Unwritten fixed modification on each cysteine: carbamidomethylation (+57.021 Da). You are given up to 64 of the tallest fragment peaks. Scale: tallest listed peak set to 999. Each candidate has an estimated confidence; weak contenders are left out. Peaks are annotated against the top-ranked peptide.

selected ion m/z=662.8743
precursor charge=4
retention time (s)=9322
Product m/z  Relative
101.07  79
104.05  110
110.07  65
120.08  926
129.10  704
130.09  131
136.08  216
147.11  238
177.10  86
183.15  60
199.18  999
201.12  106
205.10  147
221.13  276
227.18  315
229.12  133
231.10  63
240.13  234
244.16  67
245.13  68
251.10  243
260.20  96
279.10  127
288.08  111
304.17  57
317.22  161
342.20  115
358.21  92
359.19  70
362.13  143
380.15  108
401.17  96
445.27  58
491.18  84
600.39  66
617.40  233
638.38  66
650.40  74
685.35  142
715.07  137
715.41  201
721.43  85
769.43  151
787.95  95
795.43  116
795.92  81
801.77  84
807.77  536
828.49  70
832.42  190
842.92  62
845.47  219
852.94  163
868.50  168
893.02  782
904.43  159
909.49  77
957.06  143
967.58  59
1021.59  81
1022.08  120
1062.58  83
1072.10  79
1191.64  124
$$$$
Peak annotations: y1 147.11, y2 260.20, y3 317.22, y4 445.27, y13++ 787.95, y15++ 893.02, y16++ 957.06, y16+++ 638.38, y17++ 1021.59, y18++ 1072.10, y18+++ 715.07, y19+++ 769.43, y20+++ 807.77, y21+++ 845.47, b2 227.18, b3 342.20, y1-H2O 129.10, y1-NH3 130.09, a2 199.18, int LD-CO 201.12, int LD 229.12, int TE 231.10, int DY-CO 251.10, int DY 279.10, int TEK 359.19, int DYT-H2O 362.13, int DYT 380.15, immonium Q 101.07, immonium Y 136.08, y18+++ isotope 715.41
Match: LLDYTEKPLYENLRDILLQGLK picked at isotope +1, probable, 90%
Elemental formula: C122H199N29O36
Calculated monoisotopic mass: 2646.4633 Da
Intensity explained: 59%
Cleavages seen: 12 of 21
Precursor neutral mass: 2647.468 Da (M+1 peak)
Order not fixed by the main ion series: P8-L9, Y10-L18

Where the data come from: Origin (species): Homo sapiens. Experimental condition: strain: primary erythroid progenitor (CFU-E) cells; material: whole cell lysate; clinical group: healthy donor; treatment: unstimulated, growth factor deprived; method: label-free LC-MS/MS, Q Exactive. Digestion was done with trypsin. The fragmentation method was HCD.